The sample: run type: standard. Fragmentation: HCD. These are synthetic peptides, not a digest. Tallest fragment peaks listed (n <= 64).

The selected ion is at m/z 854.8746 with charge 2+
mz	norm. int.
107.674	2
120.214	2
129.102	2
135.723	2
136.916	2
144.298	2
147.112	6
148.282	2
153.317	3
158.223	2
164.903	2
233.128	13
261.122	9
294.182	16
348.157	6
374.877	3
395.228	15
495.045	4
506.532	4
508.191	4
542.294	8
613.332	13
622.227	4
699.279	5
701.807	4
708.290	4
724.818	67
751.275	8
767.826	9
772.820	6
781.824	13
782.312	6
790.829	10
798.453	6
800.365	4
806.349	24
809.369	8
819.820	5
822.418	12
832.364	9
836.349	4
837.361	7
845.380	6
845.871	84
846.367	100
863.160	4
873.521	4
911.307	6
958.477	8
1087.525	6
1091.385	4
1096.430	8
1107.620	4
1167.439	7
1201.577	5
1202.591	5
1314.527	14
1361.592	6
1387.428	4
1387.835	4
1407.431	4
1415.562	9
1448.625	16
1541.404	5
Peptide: PYSC(+57.02)NEC(+57.02)GKAFTFK (99%)
Modified residues: carbamidomethylation on C4 and carbamidomethylation on C7; Calculated mass: 1707.7385 Da; Mass error: -2.3 ppm; Explained intensity: 77%; Residues whose order the peaks leave open: G8-K9
Labelled peaks: p-NH3 2+ 846.367 | p-H2O 2+ 845.871 | y12 2+ 724.818 | y13 2+ 806.349 | y12 1448.625 | y2 294.182 | y3 395.228 | b11 1314.527 | b13 2+ 781.824 | a2 233.128 | y5 613.332 | b12 1415.562 | b2 261.122 | b6 751.275 | y4 542.294 | b9 1096.430 | y8 958.477 | b10 1167.439 | b13-H2O 2+ 772.820 | y9 1087.525 | y11 1361.592 | y7 798.453 | b7 911.307 | b3 348.157 | y1 147.112 | b12-H2O 2+ 699.279 | y10 isotope 1202.591 | y10 1201.577 | b4 508.191 | b5 622.227 | b12 2+ 708.290 | y1-H2O 129.102